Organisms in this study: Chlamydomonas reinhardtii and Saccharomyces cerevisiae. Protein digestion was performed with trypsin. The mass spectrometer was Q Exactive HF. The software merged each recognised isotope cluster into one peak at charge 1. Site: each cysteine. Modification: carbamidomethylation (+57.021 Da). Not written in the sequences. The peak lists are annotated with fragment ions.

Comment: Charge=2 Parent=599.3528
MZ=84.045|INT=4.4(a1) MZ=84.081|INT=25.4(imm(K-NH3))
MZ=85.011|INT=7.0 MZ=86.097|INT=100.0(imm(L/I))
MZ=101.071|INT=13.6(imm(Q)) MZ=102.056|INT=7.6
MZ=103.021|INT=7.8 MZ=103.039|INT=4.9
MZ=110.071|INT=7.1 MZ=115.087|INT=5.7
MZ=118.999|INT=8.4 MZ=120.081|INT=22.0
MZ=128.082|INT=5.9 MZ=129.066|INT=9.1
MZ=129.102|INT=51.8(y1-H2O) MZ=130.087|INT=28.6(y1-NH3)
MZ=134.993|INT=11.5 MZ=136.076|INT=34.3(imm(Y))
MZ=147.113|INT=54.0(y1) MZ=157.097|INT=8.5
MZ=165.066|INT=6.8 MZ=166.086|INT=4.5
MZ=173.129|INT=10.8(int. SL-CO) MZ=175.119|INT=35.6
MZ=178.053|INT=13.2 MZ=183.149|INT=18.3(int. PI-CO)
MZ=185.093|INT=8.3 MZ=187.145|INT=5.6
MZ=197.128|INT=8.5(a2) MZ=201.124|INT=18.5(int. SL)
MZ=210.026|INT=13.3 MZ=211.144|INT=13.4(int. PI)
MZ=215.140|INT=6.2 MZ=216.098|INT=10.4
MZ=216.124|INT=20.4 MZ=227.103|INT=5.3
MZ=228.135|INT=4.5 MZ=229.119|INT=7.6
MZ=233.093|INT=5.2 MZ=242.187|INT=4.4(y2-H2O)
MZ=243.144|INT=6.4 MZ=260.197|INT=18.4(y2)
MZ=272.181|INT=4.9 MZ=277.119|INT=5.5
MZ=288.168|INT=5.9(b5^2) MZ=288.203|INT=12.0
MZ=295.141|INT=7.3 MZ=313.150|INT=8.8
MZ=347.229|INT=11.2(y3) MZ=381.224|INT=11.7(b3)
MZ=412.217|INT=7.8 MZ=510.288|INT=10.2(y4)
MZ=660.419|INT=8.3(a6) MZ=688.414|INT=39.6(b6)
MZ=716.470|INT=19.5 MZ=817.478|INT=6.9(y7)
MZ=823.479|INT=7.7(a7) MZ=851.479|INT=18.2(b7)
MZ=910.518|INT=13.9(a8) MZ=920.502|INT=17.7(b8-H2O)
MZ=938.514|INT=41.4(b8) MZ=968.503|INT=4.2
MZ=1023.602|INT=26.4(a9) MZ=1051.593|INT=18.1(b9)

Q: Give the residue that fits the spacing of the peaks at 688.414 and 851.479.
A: The gap is 163.065, which matches tyrosine (Y), residue mass 163.063.

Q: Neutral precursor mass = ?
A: 1196.691 Da, obtained as 2 × (m/z − 1.00728).

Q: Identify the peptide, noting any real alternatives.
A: (pyro)-QIRPPIYSLK [99%]

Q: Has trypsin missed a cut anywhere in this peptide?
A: None.

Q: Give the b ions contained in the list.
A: b3, b5, b6, b7, b8 and b9.